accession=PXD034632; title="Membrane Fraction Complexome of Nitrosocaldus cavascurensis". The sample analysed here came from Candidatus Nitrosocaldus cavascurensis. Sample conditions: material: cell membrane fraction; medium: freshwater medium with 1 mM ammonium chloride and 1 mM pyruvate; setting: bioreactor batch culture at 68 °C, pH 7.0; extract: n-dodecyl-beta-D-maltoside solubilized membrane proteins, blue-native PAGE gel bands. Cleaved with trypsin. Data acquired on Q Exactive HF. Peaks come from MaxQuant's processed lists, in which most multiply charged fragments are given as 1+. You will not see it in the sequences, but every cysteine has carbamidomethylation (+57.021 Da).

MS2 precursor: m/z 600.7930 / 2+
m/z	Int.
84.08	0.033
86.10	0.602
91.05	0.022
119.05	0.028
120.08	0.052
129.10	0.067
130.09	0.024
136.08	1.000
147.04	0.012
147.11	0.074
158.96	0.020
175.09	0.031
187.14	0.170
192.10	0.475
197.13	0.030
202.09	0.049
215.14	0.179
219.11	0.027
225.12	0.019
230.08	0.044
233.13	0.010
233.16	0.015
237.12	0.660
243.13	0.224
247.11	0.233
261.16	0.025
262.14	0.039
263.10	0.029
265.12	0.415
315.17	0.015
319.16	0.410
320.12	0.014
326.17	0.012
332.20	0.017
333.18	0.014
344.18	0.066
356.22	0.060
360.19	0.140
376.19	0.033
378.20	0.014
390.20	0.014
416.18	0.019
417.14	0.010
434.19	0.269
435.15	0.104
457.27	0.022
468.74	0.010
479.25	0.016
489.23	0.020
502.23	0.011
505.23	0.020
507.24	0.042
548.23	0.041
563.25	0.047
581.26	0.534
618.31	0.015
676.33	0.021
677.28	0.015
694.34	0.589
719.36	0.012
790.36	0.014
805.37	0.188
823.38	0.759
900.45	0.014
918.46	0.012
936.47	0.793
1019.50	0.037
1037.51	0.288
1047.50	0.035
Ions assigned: 147.11 y1 +K | 262.14 y2 +D | 319.16 y3 +G | 434.19 y4 +D | 581.26 y5 +F | 694.34 y6 +I | 823.38 y7 +E | 936.47 y8 +I | 468.74 y8^2 | 1037.51 y9 +T | 265.12 b2 +YT | 378.20 b3 +I | 507.24 b4 +E | 129.10 y1-18 | 130.09 y1-17 | 416.18 y4-18 | 563.25 y5-18 | 676.33 y6-18 | 805.37 y7-18 | 918.46 y8-18 | 1019.50 y9-18 | 247.11 b2-18 | 360.19 b3-18 | 489.23 b4-18 | 237.12 a2 | 479.25 a4 | 187.14 int(TI-28) | 197.13 int(TI-18) | 215.14 int(TI) | 225.12 int(IE-18) | 233.16 int(IF-28) | 243.13 int(IE) | 261.16 int(IF) | 263.10 int(FD) | 320.12 int(FDG) | 326.17 int(TIE-18) | 344.18 int(TIE) | 356.22 int(IEI) | 376.19 int(IFD) | 390.20 int(EIF) | 435.15 int(FDGD) | 457.27 int(TIEI) | 505.23 int(EIFD) | 84.08 Imm-K-17 | 86.10 Imm-L/I | 120.08 Imm-F | 136.08 Imm-Y
Top hit: YTIEIFDGDK, very high, 99%
Modifications: none
Cleavages seen: 9 of 9
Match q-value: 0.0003
Measured neutral mass: 1199.571 Da
Order not shown by the fragments: none